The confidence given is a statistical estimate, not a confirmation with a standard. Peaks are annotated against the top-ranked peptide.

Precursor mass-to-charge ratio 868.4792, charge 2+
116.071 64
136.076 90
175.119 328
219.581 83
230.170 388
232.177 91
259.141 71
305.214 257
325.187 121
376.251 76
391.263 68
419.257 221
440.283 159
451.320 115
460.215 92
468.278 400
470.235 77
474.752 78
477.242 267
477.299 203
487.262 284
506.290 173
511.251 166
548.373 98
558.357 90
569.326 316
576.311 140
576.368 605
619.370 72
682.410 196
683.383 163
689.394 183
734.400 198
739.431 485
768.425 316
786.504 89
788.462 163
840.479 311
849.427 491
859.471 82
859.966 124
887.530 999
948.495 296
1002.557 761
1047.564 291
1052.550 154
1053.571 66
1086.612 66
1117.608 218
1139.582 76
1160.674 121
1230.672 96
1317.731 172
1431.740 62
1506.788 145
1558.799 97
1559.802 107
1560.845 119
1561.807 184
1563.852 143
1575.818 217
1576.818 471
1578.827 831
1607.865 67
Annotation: 175.119 y1 +R, 477.242 y5, 576.311 y6 +V, 689.394 y7 +L, 788.462 y8 +V, 887.530 y9 +V, 1002.557 y10 +D, 1230.672 y12 +ID, 419.257 b1 +(tmtpro)-N, 506.290 b2 +S, 619.370 b3 +I, 734.400 b4 +D, 849.427 b5 +D, 948.495 b6 +V, 1047.564 b7 +V, 259.141 y2-17, 460.215 y5-17, 391.263 a1, 859.471 parent-18(2+), 859.966 parent-17(2+), 305.214 tag ion
Possible identities:
- (tmtpro)-NSIDDVVLVGGSTR | high
Chemical formula: C67[13C]7H127N19[15N]2O26
Intensity explained: 39%
Bonds covered: 10 of 13
Source protein: Heat shock 70 kDa protein 3 (HSP70-3, O65719)
Protein positions: 335-348
Taxon: Arabidopsis thaliana
Measured neutral mass: 1734.944 Da
Order taken from the database: G10-T13

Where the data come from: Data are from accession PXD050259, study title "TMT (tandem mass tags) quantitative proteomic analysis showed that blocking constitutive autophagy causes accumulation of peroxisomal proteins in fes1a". Sampled organism(s): Arabidopsis thaliana. Sample conditions: material: seedlings; medium: MS solid medium. Proteins were proteolysed with trypsin. Acquired on Q Exactive HF with HCD.